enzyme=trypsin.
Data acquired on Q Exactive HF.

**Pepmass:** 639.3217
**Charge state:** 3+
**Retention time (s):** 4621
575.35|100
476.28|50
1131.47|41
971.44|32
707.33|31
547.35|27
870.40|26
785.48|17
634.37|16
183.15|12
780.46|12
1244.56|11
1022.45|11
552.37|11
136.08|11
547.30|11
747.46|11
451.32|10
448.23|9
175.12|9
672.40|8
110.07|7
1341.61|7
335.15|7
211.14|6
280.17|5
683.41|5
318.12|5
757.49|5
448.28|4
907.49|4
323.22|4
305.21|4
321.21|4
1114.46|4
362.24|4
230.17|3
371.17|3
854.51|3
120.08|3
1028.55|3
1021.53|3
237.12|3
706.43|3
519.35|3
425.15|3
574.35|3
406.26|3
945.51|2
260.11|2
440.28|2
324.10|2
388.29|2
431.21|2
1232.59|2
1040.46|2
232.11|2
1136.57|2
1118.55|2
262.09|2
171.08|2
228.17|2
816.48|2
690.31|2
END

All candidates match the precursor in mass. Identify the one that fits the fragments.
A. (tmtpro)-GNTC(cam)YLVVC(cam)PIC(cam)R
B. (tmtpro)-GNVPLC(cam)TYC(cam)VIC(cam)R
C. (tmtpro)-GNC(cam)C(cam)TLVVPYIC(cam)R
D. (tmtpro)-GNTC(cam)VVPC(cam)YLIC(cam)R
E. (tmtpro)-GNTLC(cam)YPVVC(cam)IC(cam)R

(tmtpro)-GNVPLC(cam)TYC(cam)VIC(cam)R, choice B.

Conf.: 0.99
Fragment matches: 136.08 is imm(Y), 175.12 is y1, 183.15 is int PL-CO, 211.14 is int PL, 232.11 is int C(cam)V-CO, 260.11 is int C(cam)V, 262.09 is int C(cam)T, 305.21 is whole tag, 318.12 is y2-NH3, 324.10 is int YC(cam), 335.15 is y2, 362.24 is b1, 371.17 is int PLC(cam), 425.15 is int C(cam)TY, 431.21 is y3-NH3, 448.23 is y3, 448.28 is a2, 476.28 is b2, 547.30 is y4, 547.35 is a3, 575.35 is b3, 672.40 is b4, 690.31 is y5-NH3, 707.33 is y5, 757.49 is a5, 785.48 is b5, 870.40 is y6, 945.51 is b6, 971.44 is y7, 1028.55 is b7-H2O, 1114.46 is y8-NH3, 1131.47 is y8, 1244.56 is y9, 1341.61 is y10
Likely interfering peptide: (tmtpro)-TIDLC(cam)NNPMTK(tmtpro), charge 3, m/z 639.01; its peaks: 451.32 is y1, 519.35 is b2, 552.37 is y2, 634.37 is b3, 683.41 is y3, 747.46 is b4, 780.46 is y4, 907.49 is b5, 1021.53 is b6